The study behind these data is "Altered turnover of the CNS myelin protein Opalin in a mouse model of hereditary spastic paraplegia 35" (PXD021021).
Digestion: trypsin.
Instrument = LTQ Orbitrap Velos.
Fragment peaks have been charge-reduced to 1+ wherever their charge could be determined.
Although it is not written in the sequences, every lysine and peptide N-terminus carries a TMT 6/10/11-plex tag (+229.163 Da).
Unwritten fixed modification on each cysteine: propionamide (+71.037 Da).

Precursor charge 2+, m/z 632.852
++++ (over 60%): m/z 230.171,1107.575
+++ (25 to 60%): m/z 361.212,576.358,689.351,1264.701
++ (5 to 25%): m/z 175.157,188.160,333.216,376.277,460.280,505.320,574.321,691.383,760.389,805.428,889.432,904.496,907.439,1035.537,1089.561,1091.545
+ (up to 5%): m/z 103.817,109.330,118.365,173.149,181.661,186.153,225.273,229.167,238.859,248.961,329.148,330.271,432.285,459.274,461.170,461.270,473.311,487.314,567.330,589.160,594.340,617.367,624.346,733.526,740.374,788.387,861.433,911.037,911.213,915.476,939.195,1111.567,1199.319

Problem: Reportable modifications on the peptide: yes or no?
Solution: No, none.

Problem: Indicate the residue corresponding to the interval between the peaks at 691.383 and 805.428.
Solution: Gap: 114.045 | Match: asparagine (N) | Residue mass: 114.043

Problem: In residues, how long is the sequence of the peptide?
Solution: Number of residues: 7.

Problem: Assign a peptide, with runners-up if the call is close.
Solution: MVNDAEK
How sure: high

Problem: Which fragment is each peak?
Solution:
| m/z | ion |
|---|---|
| 230.17 | whole tag |
| 1264.70 | prec |
| 689.35 | b_4 |
| 361.21 | b_1 |
| 576.36 | y_3 |
| 376.28 | y_1 |
| 333.22 | a_1 |
| 805.43 | y_5 |
| 904.50 | y_6 |
| 460.28 | b_2 |
| 889.43 | b_6 |
| 505.32 | y_2 |
| 691.38 | y_4 |
| 574.32 | b_3 |
| 760.39 | b_5 |
| 432.29 | a_2 |
| 624.35 | prec-NH3(2+) |
| 861.43 | a_6 |
| 329.15 | int(VND) |
| 487.31 | y_2-H2O |

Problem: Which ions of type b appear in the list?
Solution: b1, b2, b3, b4, b5 and b6.

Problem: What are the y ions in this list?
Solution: y1, y2, y3, y4, y5 and y6.

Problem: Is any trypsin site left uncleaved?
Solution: The peptide contains none.

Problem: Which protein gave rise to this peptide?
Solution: Endoplasmic reticulum chaperone BiP (Hspa5, P20029), residues 542 to 548.